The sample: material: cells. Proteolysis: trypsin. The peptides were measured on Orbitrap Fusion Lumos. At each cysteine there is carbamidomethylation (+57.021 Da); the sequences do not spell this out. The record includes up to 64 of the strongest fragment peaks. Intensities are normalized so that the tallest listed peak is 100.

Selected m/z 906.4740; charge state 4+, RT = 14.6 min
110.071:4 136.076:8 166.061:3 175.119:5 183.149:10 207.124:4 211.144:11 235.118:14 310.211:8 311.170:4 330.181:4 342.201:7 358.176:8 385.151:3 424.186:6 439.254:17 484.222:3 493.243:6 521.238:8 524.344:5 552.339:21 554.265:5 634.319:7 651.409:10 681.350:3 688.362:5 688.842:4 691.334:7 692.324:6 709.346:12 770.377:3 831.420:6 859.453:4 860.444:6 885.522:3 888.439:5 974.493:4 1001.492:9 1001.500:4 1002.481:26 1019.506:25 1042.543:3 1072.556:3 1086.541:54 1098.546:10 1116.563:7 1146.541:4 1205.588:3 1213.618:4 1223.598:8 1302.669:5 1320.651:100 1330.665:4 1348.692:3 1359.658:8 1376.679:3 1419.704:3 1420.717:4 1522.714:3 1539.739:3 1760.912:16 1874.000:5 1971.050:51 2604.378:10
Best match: QCIVAHPVNPPYYIPLVELVPHPETAPTTVDR, confident
Formula: C166H256N42O47S
Calculated mass: 3621.8654 Da
Precursor error: +0.4 ppm
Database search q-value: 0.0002
Order not shown by the fragments: Q1-H6, P7-N9, E18-L19, P23-E24, T25-A26, P27-D31
Peak annotations: 110.071 immonium H, 136.076 immonium Y, 175.119 y1, 183.149 int IP-28, 207.124 int HP-28, 211.144 int IP, 235.118 int HP, 310.211 int PLV, 311.170 int PVN, 342.201 int LVE, 358.176 int PPY, 385.151 b3-17, 424.186 int PYY, 439.254 int PLVE, 484.222 b4-17, 521.238 int PPYY, 552.339 int PLVEL, 634.319 int PPYYI, 651.409 int PLVELV, 681.350 a6, 688.362 y6, 688.842 b12(2+), 691.334 b6-18, 692.324 b6-17, 709.346 b6, 770.377 b13(2+), 831.420 y15(2+), 860.444 y8, 888.439 b8-17, 1001.500 b9-18, 1002.481 b9-17, 1019.506 b9, 1086.541 y10, 1098.546 b10-18, 1116.563 b10, 1205.588 y11-18, 1213.618 b11, 1223.598 y11, 1320.651 y12, 1359.658 b12-17, 1376.679 b12, 1419.704 y13, 1420.717 y13 M+1, 1522.714 b13-17, 1539.739 b13, 1760.912 y16, 1874.000 y17, 1971.050 y18, 2604.378 y23